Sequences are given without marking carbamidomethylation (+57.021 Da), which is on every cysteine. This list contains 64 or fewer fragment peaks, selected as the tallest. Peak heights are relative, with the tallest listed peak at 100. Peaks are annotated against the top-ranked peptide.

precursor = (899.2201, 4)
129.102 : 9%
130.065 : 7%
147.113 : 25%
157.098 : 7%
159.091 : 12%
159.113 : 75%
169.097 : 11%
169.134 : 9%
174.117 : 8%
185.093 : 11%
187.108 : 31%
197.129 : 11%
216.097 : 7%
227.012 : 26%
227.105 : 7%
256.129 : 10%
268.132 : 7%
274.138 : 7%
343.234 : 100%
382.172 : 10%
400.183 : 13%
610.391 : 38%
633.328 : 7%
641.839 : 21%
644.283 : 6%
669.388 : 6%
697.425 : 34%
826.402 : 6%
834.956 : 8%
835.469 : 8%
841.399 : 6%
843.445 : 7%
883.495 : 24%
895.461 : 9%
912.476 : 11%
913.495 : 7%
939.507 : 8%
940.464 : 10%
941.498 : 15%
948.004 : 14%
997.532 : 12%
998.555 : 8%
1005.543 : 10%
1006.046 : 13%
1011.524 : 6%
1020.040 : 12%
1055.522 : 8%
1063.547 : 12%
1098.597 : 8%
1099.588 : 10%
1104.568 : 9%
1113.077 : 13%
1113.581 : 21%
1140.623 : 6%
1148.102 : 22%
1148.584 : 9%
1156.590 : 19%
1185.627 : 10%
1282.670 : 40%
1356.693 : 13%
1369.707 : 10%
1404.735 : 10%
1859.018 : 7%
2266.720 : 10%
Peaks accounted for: y1 +K at 147.113; y3 +PV at 343.234; y6 +PAV at 610.391; y7 +S at 697.425; y8 +W at 883.495; y9 +N at 997.532; y10 +T at 1098.597; y11 +S at 1185.627; y12 +P at 1282.670; y12++ at 641.839; y13 +S at 1369.707; b2 +SV at 187.108; b3 +S at 274.138; b7 at 644.283; b11 at 1011.524; b15 at 1404.735; b18++ +PPS at 843.445; b20++ +PV at 941.498; b21++ +Q at 1005.543; b23++ +SQ at 1113.077; b24++ +S at 1156.590; y1-H2O at 129.102; y12-NH3++ at 633.328; b2-H2O at 169.097; b3-H2O at 256.129; b5-H2O at 400.183; b23-NH3++ at 1104.568; b24-NH3++ at 1148.102; a2 at 159.113; int SP-CO at 157.098; int PV-CO at 169.134; int SP at 185.093; int PV at 197.129; int QS at 216.097; imm. W at 159.091; b21++ 13C at 1006.046; b23++ 13C at 1113.581
What it could be: {"SVSGSPEPAAKKPPAPPSPVQSQSPSTNWSPAVPVK": "99%"}
Calculated monoisotopic mass: 3592.8526 Da
Bonds covered: 18 of 35
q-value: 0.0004
Protein: Serine/arginine repetitive matrix protein 1 (SRRM1, Q8IYB3)
Residues: 752-787
Protein's organism: Homo sapiens
Stretches of unproven order: S1-V2, G4-E7, P8-K11, K12-A15, P16-S18, P19-V20, S22-Q23, P31-V33, P34-V35

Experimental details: The sample was prepared from Homo sapiens. Cleaved with trypsin. The instrument was Orbitrap Exploris 480, and the fragmentation method was HCD.